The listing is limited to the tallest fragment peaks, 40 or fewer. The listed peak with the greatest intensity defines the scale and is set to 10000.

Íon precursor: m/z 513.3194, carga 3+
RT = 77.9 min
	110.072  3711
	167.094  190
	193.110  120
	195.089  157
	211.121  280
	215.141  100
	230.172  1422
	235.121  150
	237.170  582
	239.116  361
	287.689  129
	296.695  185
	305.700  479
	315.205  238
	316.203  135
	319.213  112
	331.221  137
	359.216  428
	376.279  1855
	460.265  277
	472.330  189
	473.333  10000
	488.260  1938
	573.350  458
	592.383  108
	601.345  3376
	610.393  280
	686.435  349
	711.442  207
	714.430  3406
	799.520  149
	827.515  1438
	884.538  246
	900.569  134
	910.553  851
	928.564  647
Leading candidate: (tmt)-EELLLTHPK(tmt)
ID confidence: near certain, 99%
Modifications: a TMT 6/10/11-plex tag on the N-terminus and a TMT 6/10/11-plex tag on K9; Formula: C65[13C]8H122N14[15N]2O19; Precursor error: +5.4 ppm; Intensity explained: 95%; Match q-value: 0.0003; Observed mass: 1536.936 Da
Assignments:
	110.072  3711 (imm H)
	167.094  190 (?)
	193.110  120 (?)
	195.089  157 (?)
	211.121  280 (int(TH-CO))
	215.141  100 (int(LT))
	230.172  1422 (intact tag)
	235.121  150 (int(HP))
	237.170  582 (y2++)
	239.116  361 (int(TH))
	287.689  129 (?)
	296.695  185 (?)
	305.700  479 (y3++)
	315.205  238 (?)
	316.203  135 (?)
	319.213  112 (?)
	331.221  137 (a1)
	359.216  428 (b1)
	376.279  1855 (y1)
	460.265  277 (a2)
	472.330  189 (?)
	473.333  10000 (y2)
	488.260  1938 (b2)
	573.350  458 (a3)
	592.383  108 (y3-H2O)
	601.345  3376 (b3)
	610.393  280 (y3)
	686.435  349 (a4)
	711.442  207 (y4)
	714.430  3406 (b4)
	799.520  149 (a5)
	827.515  1438 (b5)
	884.538  246 (?)
	900.569  134 (a6)
	910.553  851 (b6-H2O)
	928.564  647 (b6)

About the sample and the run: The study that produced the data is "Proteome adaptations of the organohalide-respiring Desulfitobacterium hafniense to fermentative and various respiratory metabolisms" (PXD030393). The sample originates from Desulfitobacterium hafniense DCB-2. Digestion was done with trypsin. Acquisition details: instrument Orbitrap Fusion Lumos, fragmentation HCD.